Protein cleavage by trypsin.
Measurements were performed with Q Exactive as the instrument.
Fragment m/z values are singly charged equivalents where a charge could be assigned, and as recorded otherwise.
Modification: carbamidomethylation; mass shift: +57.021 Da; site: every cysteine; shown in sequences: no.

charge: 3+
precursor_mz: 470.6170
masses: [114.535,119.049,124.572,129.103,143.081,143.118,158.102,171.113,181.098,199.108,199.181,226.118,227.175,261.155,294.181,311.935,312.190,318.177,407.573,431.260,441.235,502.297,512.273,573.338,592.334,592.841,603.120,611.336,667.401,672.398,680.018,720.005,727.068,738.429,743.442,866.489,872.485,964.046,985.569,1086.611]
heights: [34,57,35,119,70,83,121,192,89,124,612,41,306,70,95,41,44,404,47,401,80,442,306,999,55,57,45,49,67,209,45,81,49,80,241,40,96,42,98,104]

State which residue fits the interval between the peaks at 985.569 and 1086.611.
Spacing 101.042 -> threonine (T), residue mass 101.048.

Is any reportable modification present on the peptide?
No reportable modification.

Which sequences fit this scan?
1. ILPTLEAVAALGNK (99%)

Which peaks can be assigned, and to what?
y1-H2O	129.103
int. AA	143.081
int. AV-CO	143.118
int. AV	171.113
int. PT-H2O	181.098
int. PT	199.108
a2	199.181
b2	227.175
y2	261.155
int. LPT-H2O	294.181
int. LPT	312.190
y3	318.177
y4	431.260
int. PTLE	441.235
y5	502.297
int. PTLEA	512.273
y6	573.338
y12++	592.334
y12++ isotope	592.841
int. PTLEAV	611.336
b6	667.401
y7	672.398
b7	738.429
y8	743.442
y9	872.485
y10	985.569
y11	1086.611

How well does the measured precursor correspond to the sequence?
Computed m/z 470.6169, giving +0.1 ppm error.

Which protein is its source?
Interleukin enhancer-binding factor 2 (ILF2, Q12905), residues 128 to 141.

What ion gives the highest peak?
Ion: y6. m/z: 573.338. Corresponds to the last 6 residues (AALGNK), charge 1+.

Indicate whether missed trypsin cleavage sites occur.
None.